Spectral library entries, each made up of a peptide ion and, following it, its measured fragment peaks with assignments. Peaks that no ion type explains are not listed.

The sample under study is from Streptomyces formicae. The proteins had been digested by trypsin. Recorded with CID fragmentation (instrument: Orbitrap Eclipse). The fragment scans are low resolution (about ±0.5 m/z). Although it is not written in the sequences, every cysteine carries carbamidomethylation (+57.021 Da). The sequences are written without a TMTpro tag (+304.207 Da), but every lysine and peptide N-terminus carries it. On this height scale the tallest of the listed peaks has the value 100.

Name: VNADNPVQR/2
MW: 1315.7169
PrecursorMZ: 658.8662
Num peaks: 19
376.28 5 a1
404.27 12 b1
499.32 9 y4
518.36 3 b2
589.32 2 b3
596.32 2 y5-NH3
613.35 100 y5
614.27 9 y5 13C
649.83 25 parent-H2O++
704.41 91 b4
705.28 7 b4 13C
799.46 3 y7
818.41 18 b5
819.33 3 b5 13C
913.49 20 y8
914.45 5 y8 13C
1014.56 10 b7
1142.59 10 b8
1143.57 3 b8 13C
Estimated confidence: 99%

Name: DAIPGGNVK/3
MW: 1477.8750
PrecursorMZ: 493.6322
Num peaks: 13
332.74 3 y3++
392.22 3 a1
438.21 100 y6++
451.28 94 y1
452.31 11 y1 13C
465.19 13 b7++
514.78 99 b8++
550.36 7 y2
604.35 92 b3
605.36 17 b3 13C
815.43 3 b6
929.49 4 b7
930.53 2 b7 13C
Estimated confidence: 99%